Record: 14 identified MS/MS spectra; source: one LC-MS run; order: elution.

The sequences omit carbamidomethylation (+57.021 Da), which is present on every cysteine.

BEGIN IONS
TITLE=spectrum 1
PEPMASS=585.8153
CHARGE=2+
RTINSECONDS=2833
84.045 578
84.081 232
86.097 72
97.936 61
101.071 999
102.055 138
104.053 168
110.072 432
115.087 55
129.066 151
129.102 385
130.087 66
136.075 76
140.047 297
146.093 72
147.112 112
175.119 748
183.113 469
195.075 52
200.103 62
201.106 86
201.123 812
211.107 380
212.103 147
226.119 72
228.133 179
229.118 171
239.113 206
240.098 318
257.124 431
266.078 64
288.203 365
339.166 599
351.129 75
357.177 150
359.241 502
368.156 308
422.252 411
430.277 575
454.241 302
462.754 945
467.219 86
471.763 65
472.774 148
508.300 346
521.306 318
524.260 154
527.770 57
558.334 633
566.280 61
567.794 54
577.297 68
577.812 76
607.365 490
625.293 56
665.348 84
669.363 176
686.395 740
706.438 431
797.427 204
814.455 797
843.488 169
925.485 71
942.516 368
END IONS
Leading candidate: EVQQQQAALR
Chance of being right: 0.99
Error: +0.7 ppm
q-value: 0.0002
Source protein: RRM domain-containing protein (NEMVEDRAFT_v1g233029, A7SCX6)
Residues: 197-206
Order taken from the database: E1-V2
Explained peaks:
  101.071 Q immonium
  201.123 a2
  814.455 y7
  175.119 y1
  686.395 y6
  558.334 y5
  339.166 b3-H2O
  84.045 E-H2O immonium
  430.277 y4
  359.241 y3
  257.124 internal QQ
  211.107 b2-H2O
  942.516 y8
  288.203 y2
  797.427 y7-NH3
  228.133 internal VQ
  669.363 y6-NH3
  229.118 b2
  357.177 b3
  102.055 a1
  86.097 L/I immonium
  925.485 y8-NH3
  577.297 parent-NH3(2+)
  471.763 y8(2+)
  200.103 internal QA

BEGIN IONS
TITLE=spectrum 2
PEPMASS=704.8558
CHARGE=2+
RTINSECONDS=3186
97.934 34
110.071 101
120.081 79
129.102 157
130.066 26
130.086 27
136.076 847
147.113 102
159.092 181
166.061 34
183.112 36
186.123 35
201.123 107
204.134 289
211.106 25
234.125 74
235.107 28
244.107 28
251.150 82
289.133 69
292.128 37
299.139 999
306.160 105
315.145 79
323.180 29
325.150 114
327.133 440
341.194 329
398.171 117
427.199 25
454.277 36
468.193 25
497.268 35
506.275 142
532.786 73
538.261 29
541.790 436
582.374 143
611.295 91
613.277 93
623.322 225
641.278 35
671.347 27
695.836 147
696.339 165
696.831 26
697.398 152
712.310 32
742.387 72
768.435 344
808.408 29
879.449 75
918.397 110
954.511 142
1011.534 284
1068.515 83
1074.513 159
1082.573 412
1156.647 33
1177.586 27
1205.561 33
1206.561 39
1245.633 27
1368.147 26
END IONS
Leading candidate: YYAGWADKIHGK
Chance of being right: 0.99
Error: +2.5 ppm
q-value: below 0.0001
Source protein: Aldehyde dehydrogenase domain-containing protein (NEMVEDRAFT_v1g179476, A7RLS5)
Residues: 154-165
Order taken from the database: none
Explained peaks:
  299.139 a2
  136.076 Y immonium
  327.133 b2
  541.790 y10(2+)
  1082.573 y10
  768.435 y7
  341.194 y3
  204.134 y2
  1011.534 y9
  623.322 y11(2+)
  159.092 W immonium
  696.339 parent-NH3(2+)
  129.102 y1-H2O
  697.398 y6
  582.374 y5
  954.511 y8
  506.275 y9(2+)
  398.171 b3
  147.113 y1
  110.071 H immonium
  613.277 a5
  1068.515 b9
  251.150 internal IH
  315.145 internal AGW
  532.786 y10-H2O(2+)
  1206.561 b10 13C
  292.128 internal YAG
  454.277 y4
  497.268 y9-H2O(2+)
  186.123 y2-H2O
  641.278 b5
  1205.561 b10
  712.310 b6
  323.180 y3-H2O
  235.107 internal YA
  244.107 internal GW
  1245.633 y11
  130.086 y1-NH3

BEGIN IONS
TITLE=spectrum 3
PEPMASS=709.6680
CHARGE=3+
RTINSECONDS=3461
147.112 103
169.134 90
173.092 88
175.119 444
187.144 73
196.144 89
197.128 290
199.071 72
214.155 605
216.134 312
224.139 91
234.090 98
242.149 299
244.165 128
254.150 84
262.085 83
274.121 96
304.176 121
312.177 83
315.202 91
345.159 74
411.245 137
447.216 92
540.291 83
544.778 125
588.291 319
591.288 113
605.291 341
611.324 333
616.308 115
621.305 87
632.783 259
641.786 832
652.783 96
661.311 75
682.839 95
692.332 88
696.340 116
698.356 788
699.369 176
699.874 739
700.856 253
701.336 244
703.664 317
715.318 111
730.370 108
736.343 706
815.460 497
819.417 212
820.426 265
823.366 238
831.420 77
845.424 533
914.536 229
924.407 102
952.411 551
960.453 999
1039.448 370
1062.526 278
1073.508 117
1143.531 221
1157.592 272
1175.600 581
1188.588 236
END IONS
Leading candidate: RFPGYDSESKDFSAEVHR
Chance of being right: 0.99
Error: +0.2 ppm
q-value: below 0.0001
Order taken from the database: R1-F2, P3-Y5
Explained peaks:
  960.453 y8
  641.786 b11(2+)
  698.356 y6
  736.343 b6
  952.411 b8
  845.424 y7
  175.119 y1
  1039.448 b9
  611.324 y5
  588.291 y10(2+)
  703.664 parent-H2O(3+)
  216.134 internal SK
  632.783 b11-H2O(2+)
  823.366 b7
  411.245 y3
  544.778 y9(2+)
  304.176 b2
  696.340 y12(2+)
  715.318 b12(2+)
  621.305 b5
  312.177 y2
  540.291 y4

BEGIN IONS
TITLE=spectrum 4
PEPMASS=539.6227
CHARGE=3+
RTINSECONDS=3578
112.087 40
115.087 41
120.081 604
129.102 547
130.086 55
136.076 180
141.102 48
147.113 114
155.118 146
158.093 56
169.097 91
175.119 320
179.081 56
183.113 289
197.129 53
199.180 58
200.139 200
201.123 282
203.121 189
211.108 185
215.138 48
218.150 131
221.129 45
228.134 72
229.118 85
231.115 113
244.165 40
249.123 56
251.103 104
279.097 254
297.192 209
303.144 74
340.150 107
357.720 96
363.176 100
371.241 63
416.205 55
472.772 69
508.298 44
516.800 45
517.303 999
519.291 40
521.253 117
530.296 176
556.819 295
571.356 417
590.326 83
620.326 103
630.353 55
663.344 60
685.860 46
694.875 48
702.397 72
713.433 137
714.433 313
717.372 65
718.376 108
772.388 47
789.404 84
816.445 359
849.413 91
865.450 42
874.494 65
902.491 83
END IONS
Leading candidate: EVEFPAKPVVSSEAK
Chance of being right: 0.99
Error: +0.3 ppm
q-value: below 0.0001
Order taken from the database: E1-V2, P8-V9, S11-E13
Explained peaks:
  120.081 F immonium
  129.102 y1-H2O
  816.445 y8
  556.819 y11(2+)
  201.123 a2
  297.192 internal PAK
  200.139 y2-H2O
  211.108 b2-H2O
  218.150 y2
  521.253 y5
  147.113 y1
  340.150 b3-H2O
  620.326 y6
  229.118 b2
  472.772 y9(2+)
  130.086 y1-NH3
  630.353 y12(2+)
  694.875 y13(2+)
  508.298 y10(2+)

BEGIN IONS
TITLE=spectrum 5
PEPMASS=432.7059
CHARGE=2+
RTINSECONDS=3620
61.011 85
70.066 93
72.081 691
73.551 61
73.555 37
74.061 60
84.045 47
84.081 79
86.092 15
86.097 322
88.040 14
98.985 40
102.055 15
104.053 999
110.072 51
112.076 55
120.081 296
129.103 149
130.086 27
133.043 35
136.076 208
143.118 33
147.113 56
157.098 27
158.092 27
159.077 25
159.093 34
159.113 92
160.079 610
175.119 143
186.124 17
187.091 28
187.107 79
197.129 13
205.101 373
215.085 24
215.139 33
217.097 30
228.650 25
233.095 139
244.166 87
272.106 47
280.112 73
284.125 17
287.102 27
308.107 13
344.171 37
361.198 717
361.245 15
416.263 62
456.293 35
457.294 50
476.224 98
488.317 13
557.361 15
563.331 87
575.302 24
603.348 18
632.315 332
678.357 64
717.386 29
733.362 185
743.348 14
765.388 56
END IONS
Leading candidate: MTGVDWR
Chance of being right: 0.99
Error: +1.5 ppm
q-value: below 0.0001
Source protein: Eukaryotic translation initiation factor 3 subunit D (v1g235689, A7SMR1)
Residues: 410-416
Order taken from the database: G3-V4
Explained peaks:
  104.053 M immonium
  361.198 y2
  72.081 V immonium
  205.101 a2
  632.315 y5
  733.362 y6
  129.103 internal GV-CO
  175.119 y1
  233.095 b2
  476.224 y3
  74.061 T immonium
  272.106 b3-H2O
  344.171 y2-NH3
  159.093 W immonium
  158.092 y1-NH3
  157.098 internal GV
  159.077 internal TG
  215.085 b2-H2O
  88.040 D immonium
Probably mixed in: VSDFGLAR [z=2] - b2 187.107, y4 416.263, y5 563.331, y6 678.357, y7 765.388

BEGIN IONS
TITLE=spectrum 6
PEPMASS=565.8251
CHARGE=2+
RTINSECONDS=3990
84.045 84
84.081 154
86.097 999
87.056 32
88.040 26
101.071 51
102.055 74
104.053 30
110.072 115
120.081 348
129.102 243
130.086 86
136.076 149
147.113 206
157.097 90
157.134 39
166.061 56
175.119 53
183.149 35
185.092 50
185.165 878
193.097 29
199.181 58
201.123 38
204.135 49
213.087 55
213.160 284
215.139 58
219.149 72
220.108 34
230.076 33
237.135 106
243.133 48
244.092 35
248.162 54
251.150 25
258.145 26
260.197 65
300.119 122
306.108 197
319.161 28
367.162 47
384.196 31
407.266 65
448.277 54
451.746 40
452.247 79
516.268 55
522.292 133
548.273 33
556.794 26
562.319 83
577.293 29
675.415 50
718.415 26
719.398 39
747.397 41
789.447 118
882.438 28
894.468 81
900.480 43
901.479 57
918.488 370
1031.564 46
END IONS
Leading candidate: VIENLNSLTK
Chance of being right: 0.99
Error: +1.2 ppm
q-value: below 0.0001
Source protein: Protein phosphatase 1 regulatory subunit 7 (NEMVEDRAFT_v1g181969, A7RU20)
Residues: 107-116
Order taken from the database: N4-L5, S7-L8
Explained peaks:
  86.097 L/I immonium
  185.165 a2
  918.488 y8
  213.160 b2
  129.102 y1-H2O
  147.113 y1
  84.081 K-NH3 immonium
  789.447 y7
  130.086 y1-NH3
  84.045 E-H2O immonium
  562.319 y5
  102.055 E immonium
  215.139 internal LT
  448.277 y4
  248.162 y2
  243.133 internal IE
  1031.564 y9
  900.480 y8-H2O
  201.123 internal SL
  244.092 internal EN
  87.056 N immonium

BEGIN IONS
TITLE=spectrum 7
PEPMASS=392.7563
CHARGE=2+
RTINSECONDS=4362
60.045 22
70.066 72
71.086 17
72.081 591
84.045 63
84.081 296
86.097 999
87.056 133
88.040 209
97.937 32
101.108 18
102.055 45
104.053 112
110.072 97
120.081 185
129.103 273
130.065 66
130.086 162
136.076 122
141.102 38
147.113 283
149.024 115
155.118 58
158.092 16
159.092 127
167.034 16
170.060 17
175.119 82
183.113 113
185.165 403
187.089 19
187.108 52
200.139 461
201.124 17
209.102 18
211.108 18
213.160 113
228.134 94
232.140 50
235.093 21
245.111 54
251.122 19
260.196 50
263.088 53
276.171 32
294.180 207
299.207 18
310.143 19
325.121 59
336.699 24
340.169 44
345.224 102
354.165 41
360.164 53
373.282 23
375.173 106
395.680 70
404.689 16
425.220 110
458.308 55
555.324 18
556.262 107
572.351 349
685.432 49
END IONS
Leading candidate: VLNILGR
Chance of being right: 0.99
Error: +1.7 ppm
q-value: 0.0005
Source protein: DED domain-containing protein (NEMVEDRAFT_v1g215101, A7SNU7)
Residues: 748-754
Order taken from the database: none
Explained peaks:
  86.097 L/I immonium
  72.081 V immonium
  185.165 a2
  572.351 y5
  87.056 N immonium
  213.160 b2
  345.224 y3
  175.119 y1
  458.308 y4
  232.140 y2
  685.432 y6
  299.207 a3
  555.324 y5-NH3
  158.092 y1-NH3

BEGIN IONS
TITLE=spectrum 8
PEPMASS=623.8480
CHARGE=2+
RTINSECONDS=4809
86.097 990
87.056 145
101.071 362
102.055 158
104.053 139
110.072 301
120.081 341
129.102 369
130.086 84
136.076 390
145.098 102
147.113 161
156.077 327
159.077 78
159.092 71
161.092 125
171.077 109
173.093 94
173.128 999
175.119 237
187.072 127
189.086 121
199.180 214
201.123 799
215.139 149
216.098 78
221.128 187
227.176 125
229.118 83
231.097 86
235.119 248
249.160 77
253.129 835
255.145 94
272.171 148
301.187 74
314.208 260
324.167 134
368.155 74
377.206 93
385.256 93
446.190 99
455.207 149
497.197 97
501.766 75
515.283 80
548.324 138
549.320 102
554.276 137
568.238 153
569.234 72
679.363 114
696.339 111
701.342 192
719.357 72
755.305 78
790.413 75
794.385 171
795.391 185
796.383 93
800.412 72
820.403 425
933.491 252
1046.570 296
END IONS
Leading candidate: SILLTNDLTEK
Chance of being right: 0.99
Error: -0.1 ppm
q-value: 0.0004
Source protein: NIF3-like protein 1 (NEMVEDRAFT_v1g187611, A7SAJ3)
Residues: 39-49
Order taken from the database: S1-I2, N6-L8, T9-E10
Explained peaks:
  173.128 a2
  86.097 L/I immonium
  201.123 b2
  820.403 y7
  129.102 y1-H2O
  1046.570 y9
  314.208 b3
  933.491 y8
  701.342 y6-H2O
  147.113 y1
  102.055 E immonium
  87.056 N immonium
  377.206 y3
  130.086 y1-NH3
  719.357 y6

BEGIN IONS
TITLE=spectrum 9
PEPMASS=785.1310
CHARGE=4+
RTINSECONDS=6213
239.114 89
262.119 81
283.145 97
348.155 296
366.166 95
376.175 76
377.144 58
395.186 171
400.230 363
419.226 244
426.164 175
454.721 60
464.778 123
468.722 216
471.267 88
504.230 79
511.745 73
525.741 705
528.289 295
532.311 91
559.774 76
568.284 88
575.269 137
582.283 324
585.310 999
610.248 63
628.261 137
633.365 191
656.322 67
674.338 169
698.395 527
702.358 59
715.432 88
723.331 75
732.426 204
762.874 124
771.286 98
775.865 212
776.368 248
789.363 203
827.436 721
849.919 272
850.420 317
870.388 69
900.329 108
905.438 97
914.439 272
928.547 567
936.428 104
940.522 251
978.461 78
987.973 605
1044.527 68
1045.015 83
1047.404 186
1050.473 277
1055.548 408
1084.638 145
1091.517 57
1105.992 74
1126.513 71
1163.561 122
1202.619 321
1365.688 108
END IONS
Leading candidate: THHQAVDFNIFEGMECHGVPVVTISQGK
Chance of being right: 0.99
Error: +2.9 ppm
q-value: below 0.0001
Source protein: dihydropyrimidinase (NEMVEDRAFT_v1g161336, A7RPQ7)
Residues: 418-445
Order taken from the database: T1-H2, G13-H17, G18-V19, P20-V21, S25-K28
Explained peaks:
  525.741 b9(2+)
  987.973 y18(2+)
  928.547 y9
  582.283 b10(2+)
  850.420 y16(2+) 13C
  1050.473 b9
  849.919 y16(2+)
  914.439 y17(2+)
  419.226 y4
  468.722 b8(2+)
  732.426 y7
  789.363 b7
  633.365 y6
  395.186 b7(2+)
  674.338 b6
  1084.638 y11
  575.269 b5
  464.778 y9(2+)
  1163.561 b10
  936.428 b8
  905.438 y17-H2O(2+)
  532.311 y5
  239.114 b2
  262.119 internal FN
  504.230 b4
  376.175 b3
  870.388 b15-NH3(2+)
  1044.527 y19(2+)
  656.322 b6-H2O
  377.144 internal DFN
Probably mixed in: TTYFDIEIGGAPAGR [z=2] - b3 366.166, y4 400.230, y5 471.267, y6 528.289, y7 585.310, b5 628.261, y8 698.395, y9 827.436, y10 940.522, y11 1055.548, y12 1202.619, y13 1365.688

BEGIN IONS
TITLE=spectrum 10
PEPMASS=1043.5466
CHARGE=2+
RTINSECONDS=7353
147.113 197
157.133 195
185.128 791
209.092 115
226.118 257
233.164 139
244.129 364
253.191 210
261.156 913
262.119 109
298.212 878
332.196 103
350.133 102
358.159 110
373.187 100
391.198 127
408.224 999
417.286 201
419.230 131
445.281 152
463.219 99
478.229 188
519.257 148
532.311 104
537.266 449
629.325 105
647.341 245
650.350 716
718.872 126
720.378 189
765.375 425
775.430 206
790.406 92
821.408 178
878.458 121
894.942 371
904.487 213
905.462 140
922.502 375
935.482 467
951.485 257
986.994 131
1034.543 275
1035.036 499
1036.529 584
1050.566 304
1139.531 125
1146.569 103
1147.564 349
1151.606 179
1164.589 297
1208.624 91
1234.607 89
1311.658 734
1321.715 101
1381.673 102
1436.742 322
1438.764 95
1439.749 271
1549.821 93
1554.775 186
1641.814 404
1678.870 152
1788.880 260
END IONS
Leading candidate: LAIFSDKFQTGLDLEFNK
Chance of being right: 0.99
Error: +0.2 ppm
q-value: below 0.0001
Source protein: Vitellogenin (NEMVEDRAFT_v1g205229, A7S177)
Residues: 717-734
Order taken from the database: none
Explained peaks:
  408.224 y3
  261.156 y2
  298.212 b3
  185.128 b2
  1311.658 y11
  650.350 y5
  1036.529 y9
  1035.036 parent-NH3(2+)
  935.482 y8
  537.266 y4
  765.375 y6
  1641.814 y14
  922.502 b8
  894.942 y15(2+)
  244.129 y2-NH3
  1147.564 y10-NH3
  1436.742 b13
  1050.566 b9
  1164.589 y10
  1034.543 parent-H2O(2+)
  1439.749 y12
  1788.880 y15
  951.485 y16(2+)
  647.341 b6
  904.487 b8-H2O
  775.430 b7
  417.286 a4
  147.113 y1
  157.133 a2
  720.378 y12(2+)
  478.229 internal FSDK
  1554.775 y13
  1151.606 b10
  821.408 y14(2+)
  1678.870 b15
  445.281 b4
  519.257 y4-H2O
  986.994 y17(2+)
  419.230 internal AIFS
  391.198 y3-NH3
  718.872 b13(2+)
  878.458 y7
  358.159 internal DLE
  262.119 internal FN
  629.325 b6-H2O
  532.311 b5
  1146.569 y10-H2O
  332.196 internal AIF
  350.133 internal FSD
  1321.715 b12
  463.219 internal IFSD
  1549.821 b14
  1208.624 b11

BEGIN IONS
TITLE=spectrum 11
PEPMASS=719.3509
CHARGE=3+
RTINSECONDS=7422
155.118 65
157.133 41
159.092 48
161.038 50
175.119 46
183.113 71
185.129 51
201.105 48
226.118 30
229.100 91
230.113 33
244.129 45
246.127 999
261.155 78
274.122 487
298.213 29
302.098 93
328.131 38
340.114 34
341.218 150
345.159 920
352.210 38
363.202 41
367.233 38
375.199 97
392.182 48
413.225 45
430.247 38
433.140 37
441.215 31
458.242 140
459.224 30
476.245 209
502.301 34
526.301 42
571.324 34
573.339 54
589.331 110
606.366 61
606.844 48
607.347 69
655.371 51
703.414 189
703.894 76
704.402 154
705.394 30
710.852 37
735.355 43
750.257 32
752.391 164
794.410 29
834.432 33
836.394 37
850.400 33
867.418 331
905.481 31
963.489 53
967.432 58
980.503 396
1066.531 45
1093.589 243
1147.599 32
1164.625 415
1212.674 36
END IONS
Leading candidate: DGEMMWPPPPIAMPPPAPPK
Chance of being right: 0.90
Error: +0.2 ppm
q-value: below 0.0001
Order taken from the database: D1-E3, M5-W6, P9-I11, A12-M13, P15-A17, P18-K20
Explained peaks:
  703.414 y7
  341.218 y3
  589.331 y6-NH3
  302.098 b3
  703.894 y14(2+)
  607.347 y12(2+) 13C
  606.366 y6
  655.371 y13(2+)
  159.092 W immonium
  606.844 y12(2+)
  352.210 y7(2+)
  433.140 b4
  1212.674 y12
  750.257 b6
  905.481 y9
Probably mixed in: CLALLDYLTNNK [z=2] - y2 261.155, b2 274.122, b3 345.159, y3 375.199, b4 458.242, y4 476.245, b5 571.324, y6 752.391, y7 867.418, y8 980.503, y9 1093.589, y10 1164.625

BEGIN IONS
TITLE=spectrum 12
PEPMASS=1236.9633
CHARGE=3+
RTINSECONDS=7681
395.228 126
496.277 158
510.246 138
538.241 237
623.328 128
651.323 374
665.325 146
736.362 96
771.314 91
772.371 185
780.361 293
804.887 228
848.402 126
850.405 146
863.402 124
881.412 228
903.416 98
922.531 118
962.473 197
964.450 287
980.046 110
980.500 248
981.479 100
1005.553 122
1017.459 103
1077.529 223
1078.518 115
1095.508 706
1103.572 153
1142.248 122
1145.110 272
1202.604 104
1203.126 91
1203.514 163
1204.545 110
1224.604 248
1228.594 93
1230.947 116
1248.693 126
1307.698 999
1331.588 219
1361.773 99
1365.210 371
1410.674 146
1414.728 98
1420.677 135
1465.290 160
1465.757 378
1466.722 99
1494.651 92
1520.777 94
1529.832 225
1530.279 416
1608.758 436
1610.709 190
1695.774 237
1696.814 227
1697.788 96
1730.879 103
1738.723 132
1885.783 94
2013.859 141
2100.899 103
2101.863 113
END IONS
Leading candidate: VWDHLETVDPLDSQDDANLALLSRPELGITFTK
Chance of being right: 0.90
Error: -0.1 ppm
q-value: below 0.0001
Source protein: glycogenin glucosyltransferase (NEMVEDRAFT_v1g129041, A7SRP6)
Residues: 59-91
Order taken from the database: V1-D3, P10-L11, S13-D15, A17-L21, S23-R24, P25-I29, F31-K33
Explained peaks:
  1307.698 y24(2+)
  1095.508 b9
  651.323 b5
  1365.210 y25(2+)
  780.361 b6
  1145.110 y21(2+)
  980.500 b8
  538.241 b4
  881.412 b7
  962.473 b8-H2O
  1465.290 y27(2+)
  496.277 y4
  1103.572 y30(3+)
  510.246 a4
  1420.677 b12
  623.328 a5
  395.228 y3
  1248.693 y11
  863.402 b7-H2O
  1005.553 y9
  922.531 y17(2+)
  1230.947 parent-H2O(3+)
  980.046 y18(2+)
  1202.604 y22(2+)
  1017.459 b18-NH3(2+)
  1361.773 y12
  1414.728 y26(2+)
  1520.777 y28-H2O(2+)

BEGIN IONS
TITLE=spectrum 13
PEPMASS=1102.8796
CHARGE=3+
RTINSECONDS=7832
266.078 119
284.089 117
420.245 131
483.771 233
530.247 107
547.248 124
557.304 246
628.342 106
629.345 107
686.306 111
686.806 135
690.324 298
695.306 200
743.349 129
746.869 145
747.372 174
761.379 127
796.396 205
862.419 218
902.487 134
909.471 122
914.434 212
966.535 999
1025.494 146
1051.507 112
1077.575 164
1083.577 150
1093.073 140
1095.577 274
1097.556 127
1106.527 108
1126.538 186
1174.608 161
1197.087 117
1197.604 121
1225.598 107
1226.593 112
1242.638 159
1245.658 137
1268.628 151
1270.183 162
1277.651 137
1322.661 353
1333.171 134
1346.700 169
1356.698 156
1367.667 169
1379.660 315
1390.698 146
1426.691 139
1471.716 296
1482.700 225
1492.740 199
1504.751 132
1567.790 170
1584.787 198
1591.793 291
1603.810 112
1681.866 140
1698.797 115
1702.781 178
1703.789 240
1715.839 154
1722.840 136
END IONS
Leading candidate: SLEEALEAAHAGAEIVMLDNFEPQALHTTAK
Chance of being right: 0.98
Error: -2.1 ppm
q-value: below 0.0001
Source protein: Nicotinate-nucleotide pyrophosphorylase [carboxylating] (qprt, A7SG73)
Residues: 208-238
Order taken from the database: S1-A5, L6-A9, A11-E14, P23-L26, T28-K31
Explained peaks:
  966.535 y9
  1379.660 b14
  690.324 b14(2+)
  1471.716 y13
  1591.793 b16
  1095.577 y10
  557.304 y5
  483.771 y9(2+)
  914.434 b9
  796.396 b16(2+)
  1492.740 b15
  1584.787 y14
  747.372 b15(2+) 13C
  1567.790 y14-NH3
  1077.575 y10-H2O
  1242.638 y11
  1356.698 y12
  1715.839 y15
  746.869 b15(2+)
  1722.840 b17
  420.245 y4
  909.471 b18-H2O(2+)
  1197.087 y22(2+)
  1698.797 y15-NH3
  1051.507 b10
  1226.593 y11-NH3 13C
  1106.527 b21(2+)
  530.247 b5
  1225.598 y11-NH3

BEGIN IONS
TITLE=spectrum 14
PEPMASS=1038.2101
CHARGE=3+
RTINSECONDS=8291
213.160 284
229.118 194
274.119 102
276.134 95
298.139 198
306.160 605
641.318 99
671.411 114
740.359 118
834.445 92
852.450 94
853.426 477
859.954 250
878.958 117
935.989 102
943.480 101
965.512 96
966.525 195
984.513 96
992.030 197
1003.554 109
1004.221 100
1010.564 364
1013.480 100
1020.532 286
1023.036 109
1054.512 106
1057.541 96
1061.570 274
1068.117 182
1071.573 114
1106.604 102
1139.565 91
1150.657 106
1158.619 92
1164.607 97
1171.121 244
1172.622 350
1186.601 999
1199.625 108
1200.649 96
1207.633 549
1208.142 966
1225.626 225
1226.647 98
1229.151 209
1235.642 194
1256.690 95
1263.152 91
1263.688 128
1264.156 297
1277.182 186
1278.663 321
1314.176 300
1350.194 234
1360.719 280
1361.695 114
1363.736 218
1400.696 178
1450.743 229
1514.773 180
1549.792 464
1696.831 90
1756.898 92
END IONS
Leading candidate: VLTTAASEEEVLLLESLQPHVGYVIDMR
Chance of being right: 0.90
Error: -2.5 ppm
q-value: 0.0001
Source protein: Enoyl reductase (ER) domain-containing protein (NEMVEDRAFT_v1g168923, A7SCF3)
Residues: 176-203
Order taken from the database: V1-L2, T3-A5, S7-V11, L14-E15, S16-Q18, P19-V21, G22-D26, M27-R28
Explained peaks:
  1186.601 y10
  306.160 y2
  853.426 y7
  1278.663 y22(2+)
  1314.176 y23(2+)
  213.160 b2
  1450.743 y26(2+)
  1225.626 b12-H2O
  992.030 y17(2+)
  1514.773 y13
  878.958 y15(2+)
  1013.480 b10-H2O
  1226.647 y21-NH3(2+)
  1756.898 y15

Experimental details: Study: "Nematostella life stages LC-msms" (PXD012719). Sample origin: Nematostella vectensis. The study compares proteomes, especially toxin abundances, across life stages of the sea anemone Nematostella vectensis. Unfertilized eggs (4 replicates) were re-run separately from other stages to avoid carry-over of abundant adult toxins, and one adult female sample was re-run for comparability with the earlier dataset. The enzyme used for digestion was trypsin. Precursors were fragmented using HCD; instrument: Q Exactive.